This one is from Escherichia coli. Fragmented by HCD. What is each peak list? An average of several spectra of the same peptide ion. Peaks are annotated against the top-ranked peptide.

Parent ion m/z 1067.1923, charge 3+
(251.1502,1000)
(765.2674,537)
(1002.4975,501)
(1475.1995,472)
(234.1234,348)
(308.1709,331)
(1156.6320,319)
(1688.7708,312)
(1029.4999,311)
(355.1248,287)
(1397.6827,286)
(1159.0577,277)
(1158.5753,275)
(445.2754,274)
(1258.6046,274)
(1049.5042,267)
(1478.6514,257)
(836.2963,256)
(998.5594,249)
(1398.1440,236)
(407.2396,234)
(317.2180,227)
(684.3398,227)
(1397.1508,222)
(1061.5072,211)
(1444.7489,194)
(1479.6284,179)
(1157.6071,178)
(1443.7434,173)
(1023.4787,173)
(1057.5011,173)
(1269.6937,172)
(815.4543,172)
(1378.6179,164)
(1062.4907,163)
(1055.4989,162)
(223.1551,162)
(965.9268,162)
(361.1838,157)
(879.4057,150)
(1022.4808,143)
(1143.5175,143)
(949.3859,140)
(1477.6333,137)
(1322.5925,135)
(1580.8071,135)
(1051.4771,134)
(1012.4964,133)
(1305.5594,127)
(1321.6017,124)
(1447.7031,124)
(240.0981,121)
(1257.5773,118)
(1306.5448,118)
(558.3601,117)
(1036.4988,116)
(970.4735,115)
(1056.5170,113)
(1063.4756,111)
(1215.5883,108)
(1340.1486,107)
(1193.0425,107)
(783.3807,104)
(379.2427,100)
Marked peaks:
317.2180	y_3
445.2754	y_4
558.3601	y_5
815.4543	y_7
1156.6320	y_11
1269.6937	y_12
1443.7434	y_13
1580.8071	y_14
1158.5753	y_22++
1258.6046	y_24++
1340.1486	y_25++
1397.1508	y_26++
1475.1995	y_28++
1029.4999	y_29+++
251.1502	b_2
308.1709	b_3
407.2396	b_4
684.3398	b_6
965.9268	b_18++
1022.4808	b_19++
1143.5175	b_22++
1193.0425	b_23++
1257.5773	b_24++
1321.6017	b_25++
1062.4907	y_20-H2O++
223.1551	a_2
379.2427	a_4
1061.5072	p-NH3+++
1159.0577	y_22++ M+1
1444.7489	y_13 M+1
Top candidate: IHGVNYSISSAC(+57.02)ATSAHC(+71.04)IGNAVEQIQLGK
Confidence: 99%
PTMs: carbamidomethylation on C12 and propionamide on C18
Molecular formula: C135H219N41O45S2
Source protein: 3-oxoacyl-[acyl-carrier-protein] synthase 1 (fabB, P0A953)
Position in protein: 152-181
Order not fixed by the main ion series: S7-I8, S9-A16, G20-A22, L28-K30